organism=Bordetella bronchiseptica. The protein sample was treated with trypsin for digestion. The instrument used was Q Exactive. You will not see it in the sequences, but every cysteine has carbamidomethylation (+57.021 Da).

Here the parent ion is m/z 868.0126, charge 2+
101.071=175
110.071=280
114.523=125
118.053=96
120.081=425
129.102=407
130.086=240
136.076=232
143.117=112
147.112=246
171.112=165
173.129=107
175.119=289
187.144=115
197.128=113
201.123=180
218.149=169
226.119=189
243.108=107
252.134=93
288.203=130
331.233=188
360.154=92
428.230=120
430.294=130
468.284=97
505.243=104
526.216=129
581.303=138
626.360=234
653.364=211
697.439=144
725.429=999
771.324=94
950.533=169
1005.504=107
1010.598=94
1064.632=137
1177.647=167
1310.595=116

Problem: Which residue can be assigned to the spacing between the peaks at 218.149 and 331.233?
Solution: The two peaks differ by 113.084; this matches leucine or isoleucine (L/I), residue mass 113.084.

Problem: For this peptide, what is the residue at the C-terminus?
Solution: K, that is, lysine.

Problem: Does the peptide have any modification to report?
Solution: Negative.

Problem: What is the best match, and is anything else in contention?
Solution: ARAEVVVPQLNQVLAK (0.99)

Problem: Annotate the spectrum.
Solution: 101.07 = Imm-Q; 129.10 = y1-H2O; 130.09 = y1-NH3; 147.11 = y1; 197.13 = internal-VP; 201.12 = y2-NH3; 218.15 = y2; 226.12 = internal-PQ; 243.11 = internal-NQ; 331.23 = y3; 428.23 = b4; 430.29 = y4; 581.30 = internal-PQLNQ; 626.36 = b6; 653.36 = b12++; 725.43 = b7; 950.53 = b9; 1010.60 = y9

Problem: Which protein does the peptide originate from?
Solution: Adenylosuccinate lyase (purB, A0ABR4RCY5), residues 141 to 156.

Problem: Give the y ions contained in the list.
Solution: y1, y2, y3, y4 and y9.

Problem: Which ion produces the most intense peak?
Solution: Ion b7 is the peak at m/z 725.429: the first 7 residues (ARAEVVV), charge 1+.